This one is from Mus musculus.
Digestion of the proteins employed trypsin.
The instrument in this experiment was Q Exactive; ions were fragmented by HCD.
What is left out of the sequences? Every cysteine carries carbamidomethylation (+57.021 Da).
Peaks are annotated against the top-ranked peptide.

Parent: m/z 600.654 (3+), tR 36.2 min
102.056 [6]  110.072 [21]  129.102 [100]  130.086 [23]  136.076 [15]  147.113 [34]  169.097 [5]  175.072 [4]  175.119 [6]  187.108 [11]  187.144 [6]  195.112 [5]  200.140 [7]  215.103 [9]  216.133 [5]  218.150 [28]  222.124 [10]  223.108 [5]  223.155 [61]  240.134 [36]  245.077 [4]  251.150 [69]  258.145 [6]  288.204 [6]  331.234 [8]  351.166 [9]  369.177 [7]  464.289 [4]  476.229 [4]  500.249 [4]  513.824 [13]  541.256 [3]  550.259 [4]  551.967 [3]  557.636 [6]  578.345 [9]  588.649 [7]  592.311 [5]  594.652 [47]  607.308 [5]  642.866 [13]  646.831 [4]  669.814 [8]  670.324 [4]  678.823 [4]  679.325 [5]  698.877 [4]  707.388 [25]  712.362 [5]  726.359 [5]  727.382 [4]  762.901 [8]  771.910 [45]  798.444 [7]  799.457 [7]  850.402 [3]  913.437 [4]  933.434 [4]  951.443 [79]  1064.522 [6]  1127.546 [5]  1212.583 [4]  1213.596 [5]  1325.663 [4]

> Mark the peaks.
[(102.06, "a1"), (129.10, "y1-H2O"), (130.09, "y1-NH3"), (147.11, "y1"), (200.14, "y2-H2O"), (218.15, "y2"), (240.13, "b2-H2O"), (258.15, "b2"), (331.23, "y3"), (369.18, "b3-H2O"), (464.29, "y8 2+"), (513.82, "y9 2+"), (557.64, "y14 3+"), (578.35, "y10 2+"), (594.65, "precursor-H2O 3+"), (642.87, "y11 2+"), (669.81, "b11-H2O 2+"), (678.82, "b11 2+"), (679.33, "b11 2+ isotope"), (698.88, "y12-NH3 2+"), (707.39, "y12 2+"), (726.36, "b12-H2O 2+"), (762.90, "y13-H2O 2+"), (771.91, "y13 2+")]

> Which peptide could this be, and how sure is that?
EKEEEEVRQQALLAK
Confidence: firm, 99%